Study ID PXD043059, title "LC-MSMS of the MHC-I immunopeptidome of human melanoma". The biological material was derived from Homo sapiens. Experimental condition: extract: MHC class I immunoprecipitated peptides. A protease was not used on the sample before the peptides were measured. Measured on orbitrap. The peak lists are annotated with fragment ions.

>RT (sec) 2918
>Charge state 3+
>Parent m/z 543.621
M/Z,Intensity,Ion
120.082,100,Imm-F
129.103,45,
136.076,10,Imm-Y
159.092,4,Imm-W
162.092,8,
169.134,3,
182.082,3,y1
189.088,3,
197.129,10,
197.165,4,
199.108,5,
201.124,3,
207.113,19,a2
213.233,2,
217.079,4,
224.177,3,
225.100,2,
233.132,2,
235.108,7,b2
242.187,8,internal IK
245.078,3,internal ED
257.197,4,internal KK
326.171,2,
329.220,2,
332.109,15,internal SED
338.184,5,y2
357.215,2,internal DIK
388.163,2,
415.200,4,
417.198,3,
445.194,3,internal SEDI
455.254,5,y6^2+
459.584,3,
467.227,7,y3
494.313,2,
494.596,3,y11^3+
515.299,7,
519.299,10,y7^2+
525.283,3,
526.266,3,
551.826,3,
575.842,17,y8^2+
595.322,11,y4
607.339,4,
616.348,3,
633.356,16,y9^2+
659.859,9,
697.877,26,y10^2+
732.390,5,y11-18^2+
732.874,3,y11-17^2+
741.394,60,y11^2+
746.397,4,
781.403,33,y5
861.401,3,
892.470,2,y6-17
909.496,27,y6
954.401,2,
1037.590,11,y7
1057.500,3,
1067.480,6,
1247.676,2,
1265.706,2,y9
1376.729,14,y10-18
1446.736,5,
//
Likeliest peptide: FSEDIKKWKERY 99%
Calculated monoisotopic mass: 1627.8358 Da; Backbone bonds with an ion: 11 of 11; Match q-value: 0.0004; Taxon: Homo sapiens; Stretches of unproven order: none